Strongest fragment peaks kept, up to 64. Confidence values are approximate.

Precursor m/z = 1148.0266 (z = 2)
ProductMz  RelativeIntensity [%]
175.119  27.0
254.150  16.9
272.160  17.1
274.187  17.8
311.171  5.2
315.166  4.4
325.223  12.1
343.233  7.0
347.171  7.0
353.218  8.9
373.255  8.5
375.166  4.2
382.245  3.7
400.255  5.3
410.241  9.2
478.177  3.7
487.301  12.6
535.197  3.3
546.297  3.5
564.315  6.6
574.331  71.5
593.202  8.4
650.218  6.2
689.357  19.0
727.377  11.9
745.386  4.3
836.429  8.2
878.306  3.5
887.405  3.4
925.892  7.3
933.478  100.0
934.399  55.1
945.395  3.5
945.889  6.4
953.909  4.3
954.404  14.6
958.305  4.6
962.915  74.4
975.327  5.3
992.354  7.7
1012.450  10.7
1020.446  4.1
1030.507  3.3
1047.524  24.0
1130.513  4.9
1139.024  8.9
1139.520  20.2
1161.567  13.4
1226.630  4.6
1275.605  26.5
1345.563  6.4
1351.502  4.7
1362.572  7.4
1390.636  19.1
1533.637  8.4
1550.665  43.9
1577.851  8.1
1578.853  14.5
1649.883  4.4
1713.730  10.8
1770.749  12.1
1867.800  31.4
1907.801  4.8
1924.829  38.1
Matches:
1. LGTVGPGYC[+57.0215]DNNNPFDSNVVR (prob. 99%)
PTMs: carbamidomethylation on C9
Molecular formula: C97H147N29O34S
Calculated monoisotopic mass: 2294.0386 Da
Precursor mass error: +0.0 ppm
Share of listed intensity explained: 86%
Cleavages seen: 18 of 20
Organism: Nezara viridula
Measured neutral mass: 2294.039 Da
Annotation: 175.119 y1+, 274.187 y2+, 373.255 y3+, 487.301 y4+, 574.331 y5+, 689.357 y6+, 836.429 y7+, 933.478 y8+, 1047.524 y9+, 1161.567 y10+, 1275.605 y11+, 1390.636 y12+, 1550.665 y13+, 1713.730 y14+, 1770.749 y15+, 1867.800 y16+, 934.399 y16++, 1924.829 y17+, 962.915 y17++, 1012.450 y18++, 272.160 b3+, 745.386 b8+, 1020.446 b10+, 1362.572 b13+, 1533.637 y13-NH3+, 925.892 y16-NH3++, 1907.801 y17-NH3+, 953.909 y17-H2O++, 954.404 y17-NH3++, 254.150 b3-H2O+, 353.218 b4-H2O+, 410.241 b5-H2O+, 564.315 b7-H2O+, 727.377 b8-H2O+, 887.405 b9-H2O+, 1139.024 precursor-H2O++, 1139.520 precursor-NH3++, 311.171 internal VGPG, 315.166 internal GTVG, 375.166 internal GPGY, 478.177 internal PGYC[+57.0215], 593.202 internal PGYC[+57.0215]D

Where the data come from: The sample material stems from Nezara viridula. Recorded for this sample: material: salivary glands; sex and stage: mature female; extract: soluble protein extract, trypsin digest. The digest was prepared with trypsin. Tandem mass spectra were obtained on Q Exactive Plus.